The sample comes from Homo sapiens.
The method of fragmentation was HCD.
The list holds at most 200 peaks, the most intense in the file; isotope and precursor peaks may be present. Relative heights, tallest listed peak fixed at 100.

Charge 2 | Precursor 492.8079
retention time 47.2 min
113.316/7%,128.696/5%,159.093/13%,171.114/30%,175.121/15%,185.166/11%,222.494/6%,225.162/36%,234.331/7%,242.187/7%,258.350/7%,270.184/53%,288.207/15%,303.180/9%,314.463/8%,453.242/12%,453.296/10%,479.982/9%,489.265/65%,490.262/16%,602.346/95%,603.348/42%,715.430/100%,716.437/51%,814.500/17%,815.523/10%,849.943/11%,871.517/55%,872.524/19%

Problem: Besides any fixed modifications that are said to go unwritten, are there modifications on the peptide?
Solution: No, none to report.

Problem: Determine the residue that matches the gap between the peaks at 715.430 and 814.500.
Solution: A residue mass of 99.068, that of valine (V), matches the observed gap of 99.070.

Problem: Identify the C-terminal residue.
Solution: R = arginine.

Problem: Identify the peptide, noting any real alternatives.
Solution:
* IGVILWQR, near certain

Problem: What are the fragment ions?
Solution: 159.09 immonium W | 171.11 b2 | 175.12 y1 | 242.19 a3 | 270.18 b3 | 303.18 y2 | 489.27 y3 | 602.35 y4 | 603.35 y4 iso1 | 715.43 y5 | 716.44 y5 iso1 | 814.50 y6 | 871.52 y7 | 872.52 y7 iso1

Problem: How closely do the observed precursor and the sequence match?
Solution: Calculated m/z 492.8031 implies an error of +9.8 ppm.